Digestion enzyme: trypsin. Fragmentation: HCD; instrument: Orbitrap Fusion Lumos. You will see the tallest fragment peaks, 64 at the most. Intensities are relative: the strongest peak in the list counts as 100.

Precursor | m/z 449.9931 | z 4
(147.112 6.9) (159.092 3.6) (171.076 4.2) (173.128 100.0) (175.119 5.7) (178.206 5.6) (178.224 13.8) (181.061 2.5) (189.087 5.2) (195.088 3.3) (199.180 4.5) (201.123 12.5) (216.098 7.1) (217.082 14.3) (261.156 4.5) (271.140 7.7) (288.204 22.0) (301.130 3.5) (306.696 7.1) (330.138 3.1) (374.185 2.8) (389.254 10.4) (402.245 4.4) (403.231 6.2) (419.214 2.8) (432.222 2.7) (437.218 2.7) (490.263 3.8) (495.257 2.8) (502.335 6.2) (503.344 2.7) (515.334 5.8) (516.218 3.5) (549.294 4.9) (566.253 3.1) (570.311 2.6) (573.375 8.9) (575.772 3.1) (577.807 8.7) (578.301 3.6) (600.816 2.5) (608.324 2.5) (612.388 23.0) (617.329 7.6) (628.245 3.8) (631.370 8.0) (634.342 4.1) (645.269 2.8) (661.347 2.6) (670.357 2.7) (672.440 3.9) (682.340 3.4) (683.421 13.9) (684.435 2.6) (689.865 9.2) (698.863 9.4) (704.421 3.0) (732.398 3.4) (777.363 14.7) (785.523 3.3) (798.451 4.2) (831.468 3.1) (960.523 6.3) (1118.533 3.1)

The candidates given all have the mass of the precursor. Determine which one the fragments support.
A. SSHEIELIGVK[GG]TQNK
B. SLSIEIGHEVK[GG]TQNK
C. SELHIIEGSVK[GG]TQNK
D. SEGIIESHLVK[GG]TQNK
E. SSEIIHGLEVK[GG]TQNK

B, sequence SLSIEIGHEVK[GG]TQNK.

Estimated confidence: 99%
Peak identities: 173.128 (a2), 201.123 (b2), 698.863 (y11^2+), 689.865 (y11-H2O^2+), 147.112 (y1), 549.294 (y8^2+), 261.156 (y2), 634.342 (y10^2+), 490.263 (y4), 732.398 (y5), 831.468 (y6), 437.218 (EIGH internal)